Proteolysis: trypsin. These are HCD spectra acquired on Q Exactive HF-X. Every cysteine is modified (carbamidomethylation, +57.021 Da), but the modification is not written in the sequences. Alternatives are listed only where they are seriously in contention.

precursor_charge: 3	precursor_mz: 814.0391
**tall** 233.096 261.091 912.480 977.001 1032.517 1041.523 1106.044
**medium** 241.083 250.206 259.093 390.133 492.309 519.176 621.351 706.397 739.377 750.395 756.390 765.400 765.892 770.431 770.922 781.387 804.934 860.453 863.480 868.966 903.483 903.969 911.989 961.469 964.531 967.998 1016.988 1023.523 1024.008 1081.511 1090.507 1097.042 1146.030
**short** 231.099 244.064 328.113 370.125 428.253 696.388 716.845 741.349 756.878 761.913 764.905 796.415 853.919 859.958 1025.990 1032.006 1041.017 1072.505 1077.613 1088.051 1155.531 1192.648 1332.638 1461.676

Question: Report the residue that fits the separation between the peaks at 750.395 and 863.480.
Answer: With a residue mass of 113.084, leucine or isoleucine (L/I) matches the gap of 113.085.

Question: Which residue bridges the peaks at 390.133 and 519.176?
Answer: The separation is 129.043, consistent with glutamate (E) at residue mass 129.043.

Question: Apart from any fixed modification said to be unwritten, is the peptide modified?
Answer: Yes, report phosphorylation on S7, a heavy SILAC label on R10 and a SILAC label on K20.

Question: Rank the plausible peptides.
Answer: MEEESQS[Phospho]QGR[Label:13C(6)]DLTLEENQVK[Label:2H(4)]
Assignment confidence: 0.99

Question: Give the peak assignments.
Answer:
233.096  a2
261.091  b2
1041.523  y18-H3PO4++
912.480  y16-H3PO4++
977.001  y17-H3PO4++
1106.044  y19-H3PO4++
863.480  y7
804.934  y14-H3PO4++
750.395  y6
390.133  b3
964.531  y8
961.469  y16++
259.093  internal-EE
621.351  y5
1081.511  y18-H2O++
868.966  y15-H3PO4++
241.083  internal-EE-H2O
706.397  y12++
770.431  y13++
492.309  y4
1090.507  y18++
1016.988  y17-H2O++
250.206  y2
519.176  b4
1146.030  y19-H2O++
781.387  p-H3PO4+++
1077.613  y9
1192.648  y10
853.919  y14++
231.099  internal-EE-CO
761.913  y13-NH3++
1025.990  y17++

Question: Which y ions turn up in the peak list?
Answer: y2, y4, y5, y6, y7, y8, y9, y10, y12, y13, y14, y16, y17 and y18.

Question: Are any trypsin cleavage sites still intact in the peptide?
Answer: None were missed.

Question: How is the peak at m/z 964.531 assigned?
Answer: m/z 964.531 is y8: the last 8 residues (TLEENQVK), charge 1+.